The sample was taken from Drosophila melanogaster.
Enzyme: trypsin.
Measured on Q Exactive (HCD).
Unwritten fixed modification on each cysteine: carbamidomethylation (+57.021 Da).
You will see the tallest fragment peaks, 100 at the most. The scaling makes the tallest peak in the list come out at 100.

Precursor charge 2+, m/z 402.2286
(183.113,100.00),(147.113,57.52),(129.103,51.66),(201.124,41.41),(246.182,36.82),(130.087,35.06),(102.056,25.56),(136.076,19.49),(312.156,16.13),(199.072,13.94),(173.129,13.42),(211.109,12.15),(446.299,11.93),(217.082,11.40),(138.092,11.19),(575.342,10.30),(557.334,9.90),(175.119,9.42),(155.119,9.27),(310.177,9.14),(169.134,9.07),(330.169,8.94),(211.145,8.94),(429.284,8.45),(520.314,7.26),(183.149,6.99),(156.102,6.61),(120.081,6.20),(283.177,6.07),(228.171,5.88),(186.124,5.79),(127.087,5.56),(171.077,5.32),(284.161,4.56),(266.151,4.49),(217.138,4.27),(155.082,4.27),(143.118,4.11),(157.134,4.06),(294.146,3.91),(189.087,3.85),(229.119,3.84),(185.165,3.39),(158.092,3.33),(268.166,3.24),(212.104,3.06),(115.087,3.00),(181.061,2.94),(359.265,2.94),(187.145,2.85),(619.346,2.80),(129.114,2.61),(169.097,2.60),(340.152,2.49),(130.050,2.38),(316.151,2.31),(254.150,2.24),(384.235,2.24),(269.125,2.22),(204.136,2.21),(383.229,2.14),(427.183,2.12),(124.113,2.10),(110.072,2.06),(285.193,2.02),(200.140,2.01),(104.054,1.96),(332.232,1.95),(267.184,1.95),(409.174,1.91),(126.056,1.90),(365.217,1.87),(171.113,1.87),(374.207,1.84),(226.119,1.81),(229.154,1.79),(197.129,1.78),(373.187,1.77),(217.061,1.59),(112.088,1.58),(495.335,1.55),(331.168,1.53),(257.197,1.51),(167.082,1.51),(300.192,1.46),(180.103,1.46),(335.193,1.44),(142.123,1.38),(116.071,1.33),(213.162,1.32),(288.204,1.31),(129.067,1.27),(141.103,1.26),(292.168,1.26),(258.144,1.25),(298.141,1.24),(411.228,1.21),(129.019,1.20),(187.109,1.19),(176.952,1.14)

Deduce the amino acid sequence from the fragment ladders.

Precursor m/z = 402.2286, charge = 2+, neutral mass = 802.443 Da.

y ions in order from the C-terminus, measured from water plus a proton (19.018):
y1 147.113: +128.095 = K
y2 246.182: +99.069 = V
y3 359.265: +113.083 = L/I
y4 446.299: +87.034 = S
y5 575.342: +129.043 = E
From the last y ion up to MH+: 228.11 = a gap, perhaps D + L/I, or E + V, or M + P

Together the steps give [228.11 Da]ESLVK, with each open stretch written as its mass. L = Leu or Ile.

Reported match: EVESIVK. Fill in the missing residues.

EV accounts for the 228.11 gap (calc. 228.111).
Total: 802.444 Da calculated, 802.443 Da from the precursor.

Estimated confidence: high, 99%
What each peak is:
102.056 a1
129.103 y1-H2O
130.087 y1-NH3
147.113 y1
201.124 a2
211.109 b2-H2O
228.171 y2-H2O
229.119 b2
229.154 y2-NH3
246.182 y2
298.141 int(VES-H2O)
300.192 int(SIV)
316.151 int(VES)
330.169 a3
340.152 b3-H2O
359.265 y3
427.183 b4-H2O
446.299 y4
557.334 y5-H2O
575.342 y5